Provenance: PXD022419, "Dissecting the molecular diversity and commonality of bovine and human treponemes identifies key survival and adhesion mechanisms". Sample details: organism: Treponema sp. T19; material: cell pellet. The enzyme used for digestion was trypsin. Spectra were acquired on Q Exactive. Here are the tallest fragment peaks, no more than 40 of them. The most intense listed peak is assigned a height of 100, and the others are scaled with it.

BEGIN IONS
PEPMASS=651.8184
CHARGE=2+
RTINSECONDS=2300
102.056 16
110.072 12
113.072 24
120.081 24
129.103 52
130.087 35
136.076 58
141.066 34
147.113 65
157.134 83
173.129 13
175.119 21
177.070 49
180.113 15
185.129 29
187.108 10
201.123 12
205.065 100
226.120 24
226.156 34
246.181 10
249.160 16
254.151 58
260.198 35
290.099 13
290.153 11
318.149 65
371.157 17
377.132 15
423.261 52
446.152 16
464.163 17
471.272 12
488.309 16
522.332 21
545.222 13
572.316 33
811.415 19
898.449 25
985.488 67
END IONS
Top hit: M[+15.9949]GLSSSSDVYLK [very high, 99%]
Molecular formula: C55H91N13O21S
Mass error: +3.8 ppm
Intensity explained: 64%
Backbone bonds with an ion: 8 of 11
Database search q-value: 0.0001
Order not shown by the fragments: M1-G2, S6-D8
Peaks accounted for:
129.103	y1-H2O
130.087	y1-NH3
136.076	Y immonium
141.066	b2-CH4SO
147.113	y1
173.129	LS-CO internal
177.070	a2
201.123	LS internal
205.065	b2
254.151	b3-CH4SO
260.198	y2
290.099	SSD internal
290.153	a3
318.149	b3
377.132	SSSD internal
423.261	y3
522.332	y4
811.415	y7
898.449	y8
985.488	y9